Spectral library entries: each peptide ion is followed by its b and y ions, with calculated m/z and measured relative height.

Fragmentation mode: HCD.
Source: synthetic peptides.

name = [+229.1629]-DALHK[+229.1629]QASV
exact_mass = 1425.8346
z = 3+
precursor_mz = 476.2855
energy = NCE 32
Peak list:
512.3212 <100> b5++
529.3184 <94> b3
333.6923 <67> b4++
416.2343 <33> b2
761.4719 <28> y5
576.3505 <22> b6++
205.1183 <17> y2
345.1971 <17> b1
611.8691 <14> b7++
449.7690 <8> y6++
655.3851 <8> b8++
666.3773 <8> b4
118.0863 <6> y1
404.2140 <6> y4

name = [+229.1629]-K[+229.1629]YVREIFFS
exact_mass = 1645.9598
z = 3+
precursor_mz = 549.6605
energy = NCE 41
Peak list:
567.8554 <100> b5++
425.2836 <83> b3++
375.7494 <65> b2++
253.1183 <61> y2
624.3975 <61> b6++
106.0499 <43> y1
503.3341 <39> b4++
697.9316 <39> b7++
294.2177 <35> b1++
1060.5463 <17> y8
587.4281 <13> b1
750.4915 <9> b2
798.4145 <9> y6
849.5599 <4> b3
897.4828 <4> y7

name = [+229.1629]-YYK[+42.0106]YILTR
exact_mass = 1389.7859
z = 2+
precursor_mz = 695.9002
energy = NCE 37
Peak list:
175.1190 <100> y1
726.4024 <56> b3
889.4657 <54> b4
393.2336 <48> b1
1002.5498 <25> b5
998.5670 <23> y7
556.2969 <17> b2
276.1666 <15> y2
665.3981 <15> y5
389.2507 <14> y3
835.5036 <12> y6
502.3347 <8> y4
1115.6338 <8> b6
1216.6815 <7> b7
445.2365 <6> b4++
501.7785 <2> b5++
608.8444 <2> b7++

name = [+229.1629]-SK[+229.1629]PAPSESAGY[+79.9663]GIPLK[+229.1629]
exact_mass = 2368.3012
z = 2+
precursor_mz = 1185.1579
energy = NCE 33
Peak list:
586.4125 <100> y3
674.4601 <43> b2
376.2757 <32> y1
842.5500 <22> b4
1783.9032 <15> b13
1695.8556 <11> y14
892.4553 <10> b13++
835.9132 <8> b12++
1155.6774 <8> b7
756.5181 <7> y5
1527.7657 <7> y12
1027.0604 <6> y15++
1056.5692 <6> y7
1214.6383 <6> y9
699.4966 <4> y4
1313.7466 <4> b9
1242.7095 <3> b8
1670.8191 <3> b12
317.2022 <2> b1
489.3598 <2> y2
999.5477 <2> y6
1026.6348 <2> b6
1370.7679 <2> b10
1613.7976 <2> b11
1994.0400 <2> b15
685.8876 <1> b10++
771.5129 <1> b3
807.4025 <1> b11++
1430.7130 <1> y11

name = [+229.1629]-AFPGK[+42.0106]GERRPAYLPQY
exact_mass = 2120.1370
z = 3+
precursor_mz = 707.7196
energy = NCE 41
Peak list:
407.1925 <100> y3
301.2073 <98> b1
448.2757 <93> b2
310.1397 <29> y2
801.4411 <19> b12++
182.0812 <17> y1
837.4415 <17> y14++
772.4555 <16> b5
958.5195 <16> b7
582.3196 <15> y9++
719.9095 <14> b11++
829.4769 <14> b6
557.8140 <13> b8++
602.3500 <13> b4
520.2766 <7> y4
635.8645 <7> b9++
415.2421 <6> b6++
684.3909 <6> b10++
910.9758 <6> y15++
386.7314 <5> b5++
1007.5309 <5> y8
857.9832 <4> b13++
1114.6206 <4> b8

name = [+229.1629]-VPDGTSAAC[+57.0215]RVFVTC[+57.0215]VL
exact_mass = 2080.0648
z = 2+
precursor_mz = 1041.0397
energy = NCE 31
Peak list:
329.2386 <100> b1
1752.8407 <51> y16
541.3184 <41> b3
1540.7610 <32> y14
975.4924 <25> b16++
925.9582 <16> b15++
876.9240 <12> y16++
795.4190 <6> b13++
845.9429 <5> b14++
745.8848 <4> b12++
857.4566 <4> b7
928.4937 <4> b8
231.1703 <3> y2
622.8164 <3> b10++
672.3506 <3> b11++
1224.6228 <3> y10
391.2010 <2> y3
598.3398 <2> b4
699.3875 <2> b5
786.4195 <2> b6
993.5550 <2> y8
1153.5857 <2> y9
1295.6599 <2> y11
1589.8307 <2> b13
1655.7880 <2> y15
492.2487 <1> y4
738.3855 <1> y6
837.4539 <1> y7
1483.7396 <1> y13
1690.8784 <1> b14

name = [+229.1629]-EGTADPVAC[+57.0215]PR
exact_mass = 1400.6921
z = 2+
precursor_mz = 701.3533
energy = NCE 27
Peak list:
699.3607 <100> y6
703.3460 <100> b5
359.2128 <5> b1
272.1717 <3> y2
432.2024 <2> y3
588.3190 <2> b4
899.4672 <2> b7
970.5043 <2> b8
1043.4939 <2> y10
503.2395 <1> y4
814.3876 <1> y7
1130.5349 <1> b9

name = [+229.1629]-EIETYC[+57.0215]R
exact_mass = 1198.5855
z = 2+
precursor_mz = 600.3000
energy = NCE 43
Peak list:
175.1190 <100> y1
702.3871 <84> b4
601.3395 <75> b3
359.2128 <72> b1
472.2969 <38> b2
841.3873 <31> y6
599.2606 <30> y4
1025.4811 <16> b6
728.3032 <12> y5
865.4504 <12> b5
335.1496 <10> y2

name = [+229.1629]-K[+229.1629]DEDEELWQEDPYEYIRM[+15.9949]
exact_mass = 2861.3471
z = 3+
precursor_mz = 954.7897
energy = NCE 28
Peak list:
938.4543 <100> b11++
659.3505 <84> b7++
987.4604 <50> y7
602.8085 <44> b6++
752.3902 <44> b8++
816.4195 <42> b9++
473.7659 <36> b4++
880.9408 <30> b10++
351.7312 <16> b2++
1102.4874 <12> y8
538.2872 <10> b5++
598.3018 <10> y4
1231.5299 <10> y9
322.1544 <8> y2
1317.6938 <8> b7
494.2339 <6> y7++
727.3444 <6> y5
890.4077 <6> y6
1204.6097 <6> b6
1359.5885 <6> y10
416.2525 <4> b3++
435.2384 <4> y3
773.3376 <4> y11++
946.5246 <4> b4
1133.0336 <4> b14++
702.4550 <2> b2
1214.5653 <2> b15++
1503.7732 <2> b8
1545.6678 <2> y11